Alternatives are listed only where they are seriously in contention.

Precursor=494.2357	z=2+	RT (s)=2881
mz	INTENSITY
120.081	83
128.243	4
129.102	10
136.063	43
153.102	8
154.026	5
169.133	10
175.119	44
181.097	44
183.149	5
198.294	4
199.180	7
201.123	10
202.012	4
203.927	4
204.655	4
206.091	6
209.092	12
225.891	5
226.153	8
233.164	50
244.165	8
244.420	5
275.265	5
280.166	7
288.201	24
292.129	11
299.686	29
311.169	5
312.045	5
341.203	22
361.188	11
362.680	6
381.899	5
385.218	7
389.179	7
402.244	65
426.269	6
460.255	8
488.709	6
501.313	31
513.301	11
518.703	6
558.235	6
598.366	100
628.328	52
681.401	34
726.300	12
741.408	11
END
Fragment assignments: 175.119 is y1; 288.201 is y2; 402.244 is y3; 501.313 is y4; 598.366 is y5; 299.686 is y5^2; 209.092 is b2; 385.218 is y3-NH3; 681.401 is y6-H3PO4; 341.203 is y6-H3PO4^2; 292.129 is b3-H3PO4; 389.179 is b4-H3PO4; 181.097 is a2; 311.169 is int(PVN)
Best hit: [Gln->pyro-Glu]-QPT[Phospho]PVNIR (0.99)
Modified residues: cyclisation to pyroglutamate on the N-terminus and phosphorylation on T3; Monoisotopic mass: 986.4586 Da; Error: -1.8 ppm; Bonds covered: 6 of 7; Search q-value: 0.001; Precursor neutral mass: 986.457 Da; Order not shown by the fragments: Q1-P2

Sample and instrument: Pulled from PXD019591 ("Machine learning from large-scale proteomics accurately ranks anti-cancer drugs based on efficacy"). Species: Homo sapiens. Recorded for this sample: material: cancer cell line. Proteolysis: trypsin. The instrument was Q Exactive Plus.